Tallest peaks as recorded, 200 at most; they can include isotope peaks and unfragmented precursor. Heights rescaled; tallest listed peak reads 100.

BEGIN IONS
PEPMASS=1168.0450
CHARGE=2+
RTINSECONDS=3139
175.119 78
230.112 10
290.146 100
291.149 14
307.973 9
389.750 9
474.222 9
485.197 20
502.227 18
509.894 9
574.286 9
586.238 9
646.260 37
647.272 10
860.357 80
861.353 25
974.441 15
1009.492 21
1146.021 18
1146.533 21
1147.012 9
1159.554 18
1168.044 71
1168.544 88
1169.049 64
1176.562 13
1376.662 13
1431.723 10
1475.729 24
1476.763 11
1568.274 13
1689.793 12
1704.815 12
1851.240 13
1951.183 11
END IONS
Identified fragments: 175.12 [y1 +R] | 290.15 [y2 +D] | 502.23 [y4 +PD] | 974.44 [y10] | 1176.56 [y12 +TT] | 1376.66 [y14 +TV] | 1475.73 [y15 +V] | 1009.49 [y20 2+] | 646.26 [b6] | 860.36 [b8 +VD] | 1159.55 [b11 +VTV] | 485.20 [y4-NH3] | 586.24 [y5-NH3] | 1168.04 [precursor 2+] | 291.15 [y2 isotope] | 861.35 [b8 isotope] | 1168.54 [precursor 2+ isotope] | 1169.05 [precursor 2+ 2nd isotope]
Call: MADRGDVDVTVTTGGTGVTPDDR, probability 90%
Mods: none
Chemical formula: C93H155N29O39S
Theoretical neutral mass: 2334.0758 Da
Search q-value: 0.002
Observed mass: 2334.075 Da
Order not fixed by the main ion series: M1-D3, R4-D6, V7-D8, T10-V11, G14-T19, P20-D21

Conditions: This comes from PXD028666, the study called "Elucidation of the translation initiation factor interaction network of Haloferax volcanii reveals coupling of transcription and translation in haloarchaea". Sampled organism(s): Haloferax volcanii. Sample conditions: material: cytoplasmic extract, nickel affinity eluate; extract: His6-tag co-affinity isolation, tryptic digest. enzyme=trypsin. Spectra were recorded on LTQ Orbitrap Velos using HCD fragmentation.